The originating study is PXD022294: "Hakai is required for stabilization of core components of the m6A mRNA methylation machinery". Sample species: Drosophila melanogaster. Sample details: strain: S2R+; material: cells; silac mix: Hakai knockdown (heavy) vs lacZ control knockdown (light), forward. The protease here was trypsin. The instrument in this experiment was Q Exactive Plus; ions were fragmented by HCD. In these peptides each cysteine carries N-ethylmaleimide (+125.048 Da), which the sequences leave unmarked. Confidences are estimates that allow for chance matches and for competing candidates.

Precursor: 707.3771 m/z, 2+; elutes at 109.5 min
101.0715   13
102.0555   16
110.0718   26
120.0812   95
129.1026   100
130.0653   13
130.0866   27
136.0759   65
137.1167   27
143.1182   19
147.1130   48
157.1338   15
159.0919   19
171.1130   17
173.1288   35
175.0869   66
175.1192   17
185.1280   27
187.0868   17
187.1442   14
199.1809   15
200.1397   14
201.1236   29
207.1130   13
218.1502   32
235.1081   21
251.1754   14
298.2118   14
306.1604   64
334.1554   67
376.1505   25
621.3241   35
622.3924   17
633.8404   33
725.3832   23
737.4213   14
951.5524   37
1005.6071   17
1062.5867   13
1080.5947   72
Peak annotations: {"147.11": "y1", "218.15": "y2", "622.39": "y5", "737.42": "y6", "951.55": "y8", "1080.59": "y9", "633.84": "y10^2", "334.16": "b2", "129.10": "y1-18", "130.09": "y1-17", "200.14": "y2-18", "201.12": "y2-17", "1062.59": "y9-18", "306.16": "a2", "157.13": "internal IA-28", "185.13": "internal IA", "102.06": "imm. E", "120.08": "imm. F", "136.08": "imm. Y", "159.09": "imm. W"}
Assignment: FWETLDKYIAK (99%)
Modifications: none
Elemental formula: C69H100N14O18
Mass error: +4.0 ppm
Backbone bonds with an ion: 7 of 10
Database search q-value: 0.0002
Protein: Hyrax (hyx, Q9VHI1)
Position in protein: 521-531
Protein's organism: Drosophila melanogaster
Measured neutral mass: 1412.740 Da
Residues whose order the peaks leave open: T4-L5, K7-I9